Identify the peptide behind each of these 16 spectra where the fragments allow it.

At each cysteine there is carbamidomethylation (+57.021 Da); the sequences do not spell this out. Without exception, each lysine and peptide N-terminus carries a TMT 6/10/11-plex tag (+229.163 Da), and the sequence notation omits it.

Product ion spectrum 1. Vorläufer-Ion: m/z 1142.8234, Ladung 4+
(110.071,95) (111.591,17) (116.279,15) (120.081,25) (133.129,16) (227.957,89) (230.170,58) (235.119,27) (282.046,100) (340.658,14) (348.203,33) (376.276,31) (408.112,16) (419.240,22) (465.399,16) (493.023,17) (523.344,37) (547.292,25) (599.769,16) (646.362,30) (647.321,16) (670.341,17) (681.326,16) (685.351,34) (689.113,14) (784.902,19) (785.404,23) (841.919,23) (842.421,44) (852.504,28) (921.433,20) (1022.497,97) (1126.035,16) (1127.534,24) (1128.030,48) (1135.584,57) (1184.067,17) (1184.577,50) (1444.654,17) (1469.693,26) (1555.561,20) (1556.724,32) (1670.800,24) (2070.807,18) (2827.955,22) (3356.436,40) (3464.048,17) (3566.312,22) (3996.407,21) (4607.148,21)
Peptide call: ETSVFNDLPHAQNVNQDDIIAPIHISEDEEDLSEFK as its M+1 isotope
Posterior probability: 80%
Measured neutral mass: 4567.264 Da (M+1 peak)
Explained peaks:
y1	376.28
y2	523.34
y5	852.50
y10	1469.69
y11	1556.72
b3	547.29
b4	646.36
b7	1022.50
b8	1135.58
b10(2+)	685.35
b12(2+)	784.90
b13(2+)	841.92
b18(2+)	1127.53
b19(2+)	1184.07
internal LPH	348.20
internal LPHA	419.24
internal PHAQNV	647.32
H immonium	110.07
F immonium	120.08
cleaved tag	230.17
b12(2+) iso1	785.40
b13(2+) iso1	842.42
b18(2+) iso1	1128.03
b19(2+) iso1	1184.58

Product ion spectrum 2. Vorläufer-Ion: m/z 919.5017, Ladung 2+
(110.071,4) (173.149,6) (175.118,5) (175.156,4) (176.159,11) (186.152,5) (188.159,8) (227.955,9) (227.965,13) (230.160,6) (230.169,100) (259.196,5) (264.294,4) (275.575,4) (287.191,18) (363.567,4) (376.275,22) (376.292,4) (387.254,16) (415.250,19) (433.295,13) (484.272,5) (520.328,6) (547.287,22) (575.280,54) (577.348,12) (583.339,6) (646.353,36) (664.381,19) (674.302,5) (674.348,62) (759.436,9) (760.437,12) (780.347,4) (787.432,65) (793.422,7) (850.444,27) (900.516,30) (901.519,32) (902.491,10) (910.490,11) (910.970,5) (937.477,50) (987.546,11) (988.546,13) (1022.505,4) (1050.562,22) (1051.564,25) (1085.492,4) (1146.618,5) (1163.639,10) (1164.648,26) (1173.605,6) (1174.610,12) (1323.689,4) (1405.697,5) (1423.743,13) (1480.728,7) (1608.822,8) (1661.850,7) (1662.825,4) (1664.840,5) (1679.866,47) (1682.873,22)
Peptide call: GQCVLISGESGSGK as its M+1 isotope
Posterior probability: 99%
Theoretical neutral mass: 1835.9817 Da; Measured neutral mass: 1836.989 Da (M+1 peak)
Explained peaks:
y1	376.28
y2	433.30
y3	520.33
y4	577.35
y5	664.38
y6	793.42
y7	850.44
y8	937.48
y9	1050.56
y10	1163.64
b1	287.19
b2	415.25
b3	575.28
b4	674.35
b5	787.43
b6	900.52
b7	987.55
b9	1173.61
y10-NH3	1146.62
a1	259.20
a2	387.25
a3	547.29
a4	646.35
a5	759.44
p-NH3(2+)	910.49
cleaved tag	230.17
a5 iso1	760.44
b6 iso1	901.52
b7 iso1	988.55
y9 iso1	1051.56
y10 iso1	1164.65
b9 iso1	1174.61

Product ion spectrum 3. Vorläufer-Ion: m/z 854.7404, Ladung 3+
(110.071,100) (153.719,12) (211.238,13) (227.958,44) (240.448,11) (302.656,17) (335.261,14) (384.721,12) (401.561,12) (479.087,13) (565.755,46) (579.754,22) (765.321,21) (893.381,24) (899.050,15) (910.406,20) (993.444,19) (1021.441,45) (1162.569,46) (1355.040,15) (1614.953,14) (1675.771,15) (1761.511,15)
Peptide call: CQSCQQHLQPVAISDEEFR as its M+1 isotope
Posterior probability: 90%
Theoretical neutral mass: 2560.2001 Da; Measured neutral mass: 2561.199 Da (M+1 peak)
Explained peaks:
y10	1162.57
b4	765.32
b5	893.38
b6	1021.44
b7(2+)	579.75
a6	993.44
H immonium	110.07

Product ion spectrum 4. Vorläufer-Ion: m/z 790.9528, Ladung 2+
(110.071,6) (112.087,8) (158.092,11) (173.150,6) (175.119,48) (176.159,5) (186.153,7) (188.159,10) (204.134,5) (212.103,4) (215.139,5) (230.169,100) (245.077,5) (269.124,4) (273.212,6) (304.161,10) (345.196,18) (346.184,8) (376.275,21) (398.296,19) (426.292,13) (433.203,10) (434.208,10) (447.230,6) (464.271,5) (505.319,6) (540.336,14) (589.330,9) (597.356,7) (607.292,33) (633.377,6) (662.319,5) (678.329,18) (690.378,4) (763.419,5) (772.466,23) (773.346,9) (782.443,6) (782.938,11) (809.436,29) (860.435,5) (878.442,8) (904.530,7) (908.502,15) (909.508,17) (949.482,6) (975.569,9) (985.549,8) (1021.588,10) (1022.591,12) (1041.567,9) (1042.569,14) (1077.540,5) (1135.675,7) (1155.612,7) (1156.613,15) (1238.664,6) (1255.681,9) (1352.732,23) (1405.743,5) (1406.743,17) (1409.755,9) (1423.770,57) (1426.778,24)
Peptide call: PVNGPDVIITGNR
Posterior probability: 99%
Theoretical neutral mass: 1579.8885 Da; Measured neutral mass: 1579.891 Da
Explained peaks:
y1	175.12
y3	346.18
y4	447.23
y7	772.47
y10	1041.57
y11	1155.61
b2	426.29
b3	540.34
b4	597.36
b6	809.44
b7	908.50
b8	1021.59
y1-NH3	158.09
a2	398.30
p-NH3(2+)	782.44
internal NGP	269.12
R-NH3 immonium	112.09
cleaved tag	230.17
b7 iso1	909.51
b8 iso1	1022.59

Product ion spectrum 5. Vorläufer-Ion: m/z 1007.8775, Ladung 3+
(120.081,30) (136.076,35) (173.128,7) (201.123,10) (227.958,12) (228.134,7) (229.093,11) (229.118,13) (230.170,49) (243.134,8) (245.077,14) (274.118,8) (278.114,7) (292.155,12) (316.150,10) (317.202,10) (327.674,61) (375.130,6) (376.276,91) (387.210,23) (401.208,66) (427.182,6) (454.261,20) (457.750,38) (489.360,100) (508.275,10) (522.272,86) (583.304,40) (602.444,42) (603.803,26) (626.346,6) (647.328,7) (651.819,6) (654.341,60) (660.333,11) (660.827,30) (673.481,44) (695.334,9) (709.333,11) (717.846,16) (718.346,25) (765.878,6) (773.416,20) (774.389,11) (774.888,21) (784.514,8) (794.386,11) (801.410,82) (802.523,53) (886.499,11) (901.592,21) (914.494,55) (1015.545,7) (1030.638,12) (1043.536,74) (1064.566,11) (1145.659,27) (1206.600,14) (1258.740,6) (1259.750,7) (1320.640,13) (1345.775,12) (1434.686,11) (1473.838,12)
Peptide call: SHEAFLEYNNLGASLDEVEAILK as its M+1 isotope
Posterior probability: 90%
Theoretical neutral mass: 3019.5908 Da; Measured neutral mass: 3020.611 Da (M+1 peak)
Explained peaks:
y1	376.28
y2	489.36
y3	602.44
y4	673.48
y5	802.52
y6	901.59
y7	1030.64
y8	1145.66
y9	1258.74
y10	1345.78
y12	1473.84
b1	317.20
b2	454.26
b3	583.30
b3(2+)	292.16
b4	654.34
b4(2+)	327.67
b5	801.41
b5(2+)	401.21
b6	914.49
b6(2+)	457.75
b7	1043.54
b7(2+)	522.27
b8	1206.60
b8(2+)	603.80
b9	1320.64
b9(2+)	660.83
b10	1434.69
b10(2+)	717.85
b11(2+)	774.39
y5-H2O	784.51
b9-H2O(2+)	651.82
b10-NH3(2+)	709.33
b11-NH3(2+)	765.88
b12-NH3(2+)	794.39
a4	626.35
a5	773.42
a6	886.50
a7	1015.55
internal SL-CO	173.13
internal SL	201.12
internal NL	228.13
internal NN	229.09
internal LD	229.12
internal LE	243.13
internal DE	245.08
internal YN	278.11
internal SLD	316.15
F immonium	120.08
Y immonium	136.08
cleaved tag	230.17
b10(2+) iso1	718.35
b11(2+) iso1	774.89
y9 iso1	1259.75

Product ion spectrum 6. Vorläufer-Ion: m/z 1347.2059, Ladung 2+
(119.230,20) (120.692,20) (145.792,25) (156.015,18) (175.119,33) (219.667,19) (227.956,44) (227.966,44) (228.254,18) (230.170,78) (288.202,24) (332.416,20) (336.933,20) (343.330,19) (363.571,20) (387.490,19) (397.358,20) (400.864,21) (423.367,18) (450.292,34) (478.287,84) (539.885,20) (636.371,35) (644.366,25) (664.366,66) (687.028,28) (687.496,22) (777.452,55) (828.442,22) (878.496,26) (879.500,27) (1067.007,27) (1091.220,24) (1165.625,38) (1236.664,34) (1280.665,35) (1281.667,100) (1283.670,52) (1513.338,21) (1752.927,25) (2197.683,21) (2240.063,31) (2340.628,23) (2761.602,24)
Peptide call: TFWLTTNAAIPM(+15.99)MPVENIEIR as its M+1 isotope
Posterior probability: 40%
Could also be: TFWLTTN(+0.98)AAIPM(+15.99)MPVENIEIR - 25%; TFWLTTNAAIPMM(+15.99)PVENIEIR as its M+1 isotope - 20%
Measured neutral mass: 2692.397 Da (M+1 peak)
Explained peaks for the first candidate:
y1	175.12
y2	288.20
y5	644.37
b2	478.29
b3	664.37
b4	777.45
b5	878.50
y11-CH4SO	1280.67
a2	450.29
a3	636.37
cleaved tag	230.17
b5 iso1	879.50
y11-CH4SO iso1	1281.67

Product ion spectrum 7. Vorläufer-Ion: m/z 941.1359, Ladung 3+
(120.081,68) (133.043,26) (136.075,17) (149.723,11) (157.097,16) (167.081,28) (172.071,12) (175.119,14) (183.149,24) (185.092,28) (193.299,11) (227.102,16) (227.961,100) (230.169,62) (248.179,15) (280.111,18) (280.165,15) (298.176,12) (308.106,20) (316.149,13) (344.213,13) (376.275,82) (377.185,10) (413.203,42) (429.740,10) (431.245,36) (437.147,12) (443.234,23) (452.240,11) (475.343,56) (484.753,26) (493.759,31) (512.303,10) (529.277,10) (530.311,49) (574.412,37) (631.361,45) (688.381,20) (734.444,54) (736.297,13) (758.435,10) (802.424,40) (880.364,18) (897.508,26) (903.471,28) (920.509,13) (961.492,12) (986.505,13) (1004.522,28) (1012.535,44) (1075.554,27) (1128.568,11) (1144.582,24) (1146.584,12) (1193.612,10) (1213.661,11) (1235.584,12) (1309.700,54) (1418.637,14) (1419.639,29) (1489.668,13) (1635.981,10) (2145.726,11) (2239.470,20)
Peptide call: NSVTGNTTACFEPSLDYCVVK as its M+1 isotope
Posterior probability: 99%
Theoretical neutral mass: 2819.3876 Da; Measured neutral mass: 2820.386 Da (M+1 peak)
Explained peaks:
y1	376.28
y2	475.34
y3	574.41
y4	734.44
y5	897.51
y6	1012.54
y9	1309.70
b1	344.21
b2	431.25
b3	530.31
b4	631.36
b5	688.38
b6	802.42
b7	903.47
b8	1004.52
b9	1075.55
b10	1235.58
b3-H2O	512.30
b8-H2O	986.51
internal PS-CO	157.10
internal PS-H2O	167.08
internal GN	172.07
internal PS	185.09
internal EP	227.10
internal CF-CO	280.11
internal PSL-H2O	280.17
internal PSL	298.18
internal CF	308.11
internal SLD	316.15
internal PSLD	413.20
internal CFE	437.15
internal PSLDYC	736.30
F immonium	120.08
C(cam) immonium	133.04
Y immonium	136.08
cleaved tag	230.17

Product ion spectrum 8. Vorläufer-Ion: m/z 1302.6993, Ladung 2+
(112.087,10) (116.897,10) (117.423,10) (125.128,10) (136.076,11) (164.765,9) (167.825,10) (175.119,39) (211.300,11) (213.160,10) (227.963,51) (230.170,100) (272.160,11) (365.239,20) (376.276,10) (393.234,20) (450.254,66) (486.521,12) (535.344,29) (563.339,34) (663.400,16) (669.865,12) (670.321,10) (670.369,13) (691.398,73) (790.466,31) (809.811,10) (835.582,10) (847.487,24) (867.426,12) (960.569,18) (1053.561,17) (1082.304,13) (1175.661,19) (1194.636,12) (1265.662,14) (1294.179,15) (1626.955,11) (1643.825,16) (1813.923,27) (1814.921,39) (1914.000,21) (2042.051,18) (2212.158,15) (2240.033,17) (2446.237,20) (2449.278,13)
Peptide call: YGIQVGLTNYAAAYCTGLLVAR as its M+1 isotope
Posterior probability: 99%
Theoretical neutral mass: 2602.3780 Da; Measured neutral mass: 2603.384 Da (M+1 peak)
Explained peaks:
y1	175.12
y11	1194.64
y12	1265.66
y15	1643.83
y17	1813.92
b1	393.23
b2	450.25
b3	563.34
b4	691.40
b5	790.47
b6	847.49
b7	960.57
b9	1175.66
a1	365.24
a3	535.34
a4	663.40
internal LV	213.16
internal GLT	272.16
R-NH3 immonium	112.09
Y immonium	136.08
cleaved tag	230.17
y17 iso1	1814.92

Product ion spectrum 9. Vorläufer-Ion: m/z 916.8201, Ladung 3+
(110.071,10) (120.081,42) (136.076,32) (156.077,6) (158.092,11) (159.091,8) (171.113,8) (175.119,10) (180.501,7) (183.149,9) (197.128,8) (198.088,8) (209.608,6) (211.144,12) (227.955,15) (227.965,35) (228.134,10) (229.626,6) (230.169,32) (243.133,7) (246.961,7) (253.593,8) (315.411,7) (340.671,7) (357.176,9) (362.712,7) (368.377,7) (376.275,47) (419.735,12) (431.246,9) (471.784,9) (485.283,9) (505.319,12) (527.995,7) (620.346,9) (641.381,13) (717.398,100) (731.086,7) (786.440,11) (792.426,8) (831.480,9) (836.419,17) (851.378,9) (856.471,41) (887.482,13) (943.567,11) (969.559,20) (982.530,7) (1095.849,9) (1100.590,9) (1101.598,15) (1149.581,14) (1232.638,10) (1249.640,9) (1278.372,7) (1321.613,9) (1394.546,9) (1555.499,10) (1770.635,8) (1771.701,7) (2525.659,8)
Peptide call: NSPLTNIMMSELNELLPEDK as its M+2 isotope
Posterior probability: 90%
Theoretical neutral mass: 2745.4334 Da; Measured neutral mass: 2747.438 Da (M+2 peak)
Explained peaks:
y1	376.28
y3	620.35
y4	717.40
y6	943.57
b2	431.25
b4	641.38
b6	856.47
b7	969.56
b8	1100.59
internal ELN	357.18
cleaved tag	230.17
b8 iso1	1101.60

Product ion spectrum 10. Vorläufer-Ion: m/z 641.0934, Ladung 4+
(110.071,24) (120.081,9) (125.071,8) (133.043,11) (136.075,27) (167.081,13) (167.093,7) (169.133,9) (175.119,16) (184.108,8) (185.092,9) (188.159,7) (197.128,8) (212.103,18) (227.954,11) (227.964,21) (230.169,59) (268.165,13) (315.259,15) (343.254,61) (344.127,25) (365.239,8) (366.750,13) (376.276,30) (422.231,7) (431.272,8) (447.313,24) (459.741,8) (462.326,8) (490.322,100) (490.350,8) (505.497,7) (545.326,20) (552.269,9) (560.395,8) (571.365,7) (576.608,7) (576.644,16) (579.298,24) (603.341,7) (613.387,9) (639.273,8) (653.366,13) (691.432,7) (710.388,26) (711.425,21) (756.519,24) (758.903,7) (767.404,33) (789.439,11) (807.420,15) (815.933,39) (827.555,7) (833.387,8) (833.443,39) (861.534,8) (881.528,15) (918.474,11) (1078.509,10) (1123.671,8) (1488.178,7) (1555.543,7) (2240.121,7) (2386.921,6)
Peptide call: LFPMDPPNNTDVEESIKR as its M+1 isotope
Posterior probability: 99%
Theoretical neutral mass: 2559.3409 Da; Measured neutral mass: 2560.344 Da (M+1 peak)
Explained peaks:
y1	175.12
y4(2+)	366.75
y5	861.53
y5(2+)	431.27
y7(2+)	545.33
y9(2+)	653.37
y10(2+)	710.39
y11(2+)	767.40
y12(2+)	815.93
y13(3+)	576.64
b1	343.25
b2	490.32
b5	833.44
y12-NH3(2+)	807.42
a1	315.26
a2	462.33
internal PN-CO	184.11
internal PN	212.10
internal PMD	344.13
internal PPNNTD	639.27
F immonium	120.08
cleaved tag	230.17

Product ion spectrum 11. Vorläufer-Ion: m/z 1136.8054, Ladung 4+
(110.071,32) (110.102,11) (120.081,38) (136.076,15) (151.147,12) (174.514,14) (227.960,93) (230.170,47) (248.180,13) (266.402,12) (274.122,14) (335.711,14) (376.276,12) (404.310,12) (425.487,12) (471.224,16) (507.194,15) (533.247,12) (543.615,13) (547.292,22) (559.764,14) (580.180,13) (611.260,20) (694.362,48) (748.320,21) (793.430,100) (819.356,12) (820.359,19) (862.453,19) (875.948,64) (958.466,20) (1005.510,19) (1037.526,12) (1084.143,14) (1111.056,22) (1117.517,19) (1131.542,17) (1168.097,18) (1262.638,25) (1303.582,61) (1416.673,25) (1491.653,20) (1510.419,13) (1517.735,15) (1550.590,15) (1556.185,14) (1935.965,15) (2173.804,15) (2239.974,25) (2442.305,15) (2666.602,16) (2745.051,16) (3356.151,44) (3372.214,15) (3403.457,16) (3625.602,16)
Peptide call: STEFVPDDDTGKPPEFITSPFDM(+15.99)VIGENALAHFECR as its M+1 isotope
Posterior probability: 75%
Could also be: STEFVPDDDTGKPPEFITSP(+15.99)FDMVIGENALAHFECR as its M+1 isotope - 10%
Measured neutral mass: 4543.192 Da (M+1 peak)
Explained peaks for the first candidate:
y4	611.26
y5	748.32
y6	819.36
y9	1117.52
y11	1303.58
y12	1416.67
b3	547.29
b4	694.36
b5	793.43
b7	1005.51
b12(2+)	875.95
b15(2+)	1037.53
b16(2+)	1111.06
internal PPEF	471.22
internal PFDM(+15.99)	507.19
H immonium	110.07
F immonium	120.08
cleaved tag	230.17
y6 iso1	820.36

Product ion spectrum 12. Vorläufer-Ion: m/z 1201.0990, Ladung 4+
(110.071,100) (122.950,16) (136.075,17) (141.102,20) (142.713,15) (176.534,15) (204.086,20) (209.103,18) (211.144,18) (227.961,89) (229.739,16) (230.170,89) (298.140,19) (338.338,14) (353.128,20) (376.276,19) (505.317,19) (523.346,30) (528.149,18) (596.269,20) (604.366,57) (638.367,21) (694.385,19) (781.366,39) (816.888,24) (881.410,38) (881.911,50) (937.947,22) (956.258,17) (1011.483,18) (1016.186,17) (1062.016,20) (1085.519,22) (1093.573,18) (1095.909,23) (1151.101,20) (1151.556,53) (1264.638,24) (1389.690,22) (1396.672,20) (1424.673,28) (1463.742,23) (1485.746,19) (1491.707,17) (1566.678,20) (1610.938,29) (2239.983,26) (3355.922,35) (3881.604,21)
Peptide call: IFNPYGDDICHAELFYDSLDSQQKPLEDQ(+0.98)YTDFK as its M+1 isotope
Posterior probability: 40%
Could also be: IFNPYGDDICHAELFYDSLDSQQKPLEDQYTDFK as its M+2 isotope - 40%
Measured neutral mass: 4800.367 Da (M+1 peak)
Explained peaks for the first candidate:
y1	376.28
y2	523.35
y3	638.37
y10	1485.75
y14(2+)	1093.57
y15(2+)	1151.10
y20(2+)	1463.74
b3	604.37
b8	1151.56
b9	1264.64
b10	1424.67
b11(2+)	781.37
b12(2+)	816.89
b13(2+)	881.41
b14(2+)	937.95
b15(2+)	1011.48
a10	1396.67
internal HA	209.10
internal PL	211.14
H immonium	110.07
Y immonium	136.08
cleaved tag	230.17
b13(2+) iso1	881.91

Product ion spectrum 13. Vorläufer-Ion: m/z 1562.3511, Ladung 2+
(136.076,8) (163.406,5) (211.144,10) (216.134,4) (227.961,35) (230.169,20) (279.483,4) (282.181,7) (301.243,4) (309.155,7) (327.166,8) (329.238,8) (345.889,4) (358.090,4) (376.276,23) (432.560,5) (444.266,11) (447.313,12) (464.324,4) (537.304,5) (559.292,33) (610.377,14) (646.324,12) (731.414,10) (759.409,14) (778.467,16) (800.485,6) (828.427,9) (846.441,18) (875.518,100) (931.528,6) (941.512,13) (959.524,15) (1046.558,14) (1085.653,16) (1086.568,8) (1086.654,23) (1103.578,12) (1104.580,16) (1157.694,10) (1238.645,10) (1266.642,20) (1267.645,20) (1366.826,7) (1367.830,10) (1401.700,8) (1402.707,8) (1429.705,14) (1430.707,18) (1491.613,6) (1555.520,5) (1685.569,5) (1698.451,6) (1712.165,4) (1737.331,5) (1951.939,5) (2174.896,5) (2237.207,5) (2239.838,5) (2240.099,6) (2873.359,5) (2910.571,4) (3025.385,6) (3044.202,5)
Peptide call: VDDSLSISGYYPTQPLAPLPPAYAK as its M+2 isotope
Posterior probability: 99%
Theoretical neutral mass: 3120.6789 Da; Measured neutral mass: 3122.688 Da (M+2 peak)
Explained peaks:
y1	376.28
y2	447.31
y3	610.38
y5	778.47
y6	875.52
y8	1085.65
y11	1366.83
b1	329.24
b2	444.27
b3	559.29
b4	646.32
b5	759.41
b6	846.44
b7	959.52
b8	1046.56
b9	1103.58
b10	1266.64
b11	1429.71
b6-H2O	828.43
b7-H2O	941.51
a1	301.24
a5	731.41
a7	931.53
a10	1238.65
internal PL	211.14
internal PLA	282.18
internal PTQ-H2O	309.16
internal PTQ	327.17
internal PTQPL	537.30
Y immonium	136.08
cleaved tag	230.17
y8 iso1	1086.65
b9 iso1	1104.58
b10 iso1	1267.65
y11 iso1	1367.83
b11 iso1	1430.71

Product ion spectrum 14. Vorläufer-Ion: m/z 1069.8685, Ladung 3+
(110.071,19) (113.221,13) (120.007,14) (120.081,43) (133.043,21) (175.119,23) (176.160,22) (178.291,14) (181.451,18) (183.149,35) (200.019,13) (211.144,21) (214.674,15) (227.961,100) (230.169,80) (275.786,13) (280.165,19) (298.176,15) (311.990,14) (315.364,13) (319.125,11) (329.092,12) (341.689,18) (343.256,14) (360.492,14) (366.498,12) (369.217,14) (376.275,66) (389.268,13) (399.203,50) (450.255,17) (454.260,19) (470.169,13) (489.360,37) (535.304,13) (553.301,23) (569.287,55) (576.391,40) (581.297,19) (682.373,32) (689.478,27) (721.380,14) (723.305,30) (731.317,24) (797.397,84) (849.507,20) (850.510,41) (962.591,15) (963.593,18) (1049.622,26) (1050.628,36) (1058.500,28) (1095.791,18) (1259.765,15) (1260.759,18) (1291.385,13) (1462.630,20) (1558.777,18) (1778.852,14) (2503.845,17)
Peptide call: SHDIDFNCQDINGDSPLSLCLSLK as its M+1 isotope
Posterior probability: 95%
Could also be: SHDIDFNCQDIN(+0.98)GDSPLSLCLSLK - 5%
Theoretical neutral mass: 3205.5789 Da; Measured neutral mass: 3206.584 Da (M+1 peak)
Explained peaks for the first candidate:
y1	376.28
y2	489.36
y3	576.39
y4	689.48
y5	849.51
y6	962.59
y7	1049.62
y9	1259.77
b2	454.26
b3	569.29
b4	682.37
b4(2+)	341.69
b5	797.40
b5(2+)	399.20
b10(2+)	731.32
internal PL-CO	183.15
internal PL	211.14
internal SPL-H2O	280.17
internal SPL	298.18
H immonium	110.07
F immonium	120.08
C(cam) immonium	133.04
cleaved tag	230.17
y5 iso1	850.51
y6 iso1	963.59
y7 iso1	1050.63
y9 iso1	1260.76

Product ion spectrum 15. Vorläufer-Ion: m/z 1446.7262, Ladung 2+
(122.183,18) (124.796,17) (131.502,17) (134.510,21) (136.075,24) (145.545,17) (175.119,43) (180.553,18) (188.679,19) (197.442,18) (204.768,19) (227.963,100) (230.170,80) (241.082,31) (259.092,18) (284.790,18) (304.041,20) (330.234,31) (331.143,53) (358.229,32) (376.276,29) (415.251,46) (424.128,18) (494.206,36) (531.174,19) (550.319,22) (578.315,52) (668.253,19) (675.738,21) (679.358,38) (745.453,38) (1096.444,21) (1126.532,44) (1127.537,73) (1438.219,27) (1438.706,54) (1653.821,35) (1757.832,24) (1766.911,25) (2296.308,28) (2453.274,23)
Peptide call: GAGYTFGQDISETFNNTN(+0.98)GLTLVSR
Posterior probability: 70%
Could also be: GAGYTFGQDISETFNNTNGLTLVSR as its M+1 isotope - 15%
Measured neutral mass: 2891.438 Da
Explained peaks for the first candidate:
y1	175.12
y7	745.45
y15	1653.82
y16	1766.91
b2	358.23
b3	415.25
b4	578.32
b5	679.36
b9	1126.53
a2	330.23
a4	550.32
p-NH3(2+)	1438.22
Y immonium	136.08
cleaved tag	230.17

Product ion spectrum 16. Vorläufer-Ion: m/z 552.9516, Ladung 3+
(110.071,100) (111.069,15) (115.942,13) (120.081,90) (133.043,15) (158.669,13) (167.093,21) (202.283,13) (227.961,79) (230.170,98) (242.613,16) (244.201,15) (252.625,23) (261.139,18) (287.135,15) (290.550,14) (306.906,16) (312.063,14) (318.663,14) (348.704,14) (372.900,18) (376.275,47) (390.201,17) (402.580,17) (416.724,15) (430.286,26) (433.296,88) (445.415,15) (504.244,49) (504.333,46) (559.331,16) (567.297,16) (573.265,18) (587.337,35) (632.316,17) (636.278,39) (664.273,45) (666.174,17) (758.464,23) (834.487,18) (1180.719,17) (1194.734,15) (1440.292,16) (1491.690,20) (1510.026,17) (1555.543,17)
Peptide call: CNCLNNFAGK as its M+1 isotope
Posterior probability: 98%
Theoretical neutral mass: 1654.8325 Da; Measured neutral mass: 1655.833 Da (M+1 peak)
Explained peaks:
y1	376.28
y2	433.30
y3	504.33
b1	390.20
b2	504.24
b3	664.27
a3	636.28
F immonium	120.08
C(cam) immonium	133.04
cleaved tag	230.17

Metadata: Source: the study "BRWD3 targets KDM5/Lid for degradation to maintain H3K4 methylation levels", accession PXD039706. Sampled organism(s): Drosophila melanogaster. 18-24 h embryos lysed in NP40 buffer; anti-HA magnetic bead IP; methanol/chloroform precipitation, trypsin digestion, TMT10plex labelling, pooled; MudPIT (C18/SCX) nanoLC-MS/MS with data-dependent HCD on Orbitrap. Sample details: material: embryos; time: 18-24 h after egg laying; extract: anti-HA immunoprecipitation; mixed conditions: BRWD3-HA IP and Oregon-R control IP, 3 replicates each. Protease: trypsin. Run on Orbitrap Fusion, fragmented with HCD.